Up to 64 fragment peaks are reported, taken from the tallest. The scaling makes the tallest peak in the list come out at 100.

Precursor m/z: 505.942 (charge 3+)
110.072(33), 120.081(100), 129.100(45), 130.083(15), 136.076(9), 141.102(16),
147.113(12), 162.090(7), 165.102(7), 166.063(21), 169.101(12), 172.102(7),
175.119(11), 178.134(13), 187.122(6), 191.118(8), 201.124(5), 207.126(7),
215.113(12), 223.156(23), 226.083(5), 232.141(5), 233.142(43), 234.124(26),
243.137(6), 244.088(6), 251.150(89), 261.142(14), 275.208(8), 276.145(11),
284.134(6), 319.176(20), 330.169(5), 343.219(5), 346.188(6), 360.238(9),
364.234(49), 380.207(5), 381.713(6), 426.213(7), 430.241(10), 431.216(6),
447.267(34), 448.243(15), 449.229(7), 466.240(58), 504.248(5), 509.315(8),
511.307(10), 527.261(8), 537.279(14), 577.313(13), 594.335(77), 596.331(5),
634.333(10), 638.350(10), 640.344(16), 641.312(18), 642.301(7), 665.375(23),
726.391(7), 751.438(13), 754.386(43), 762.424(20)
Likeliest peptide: LHLFENPAFSGRK [99%]
Elemental formula: C70H106N20O18; Explained intensity: 55%; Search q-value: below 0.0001; Species: Mus musculus; Observed mass: 1514.804 Da
Interpreted peaks: [(147.11, "y1"), (360.24, "y3"), (447.27, "y4"), (594.34, "y5"), (665.38, "y6"), (762.42, "y7"), (381.71, "y7²⁺"), (251.15, "b2"), (364.23, "b3"), (511.31, "b4"), (640.34, "b5"), (754.39, "b6"), (430.24, "y4-NH3"), (577.31, "y5-NH3"), (233.14, "b2-H2O"), (223.16, "a2"), (726.39, "a6"), (504.25, "internal LFEN"), (527.26, "internal HLFE"), (110.07, "H immonium"), (120.08, "F immonium")]

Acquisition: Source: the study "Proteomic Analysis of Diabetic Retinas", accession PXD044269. Material from Mus musculus was analysed. Proteolytic enzyme: trypsin. Analysis was carried out on LTQ Orbitrap Velos.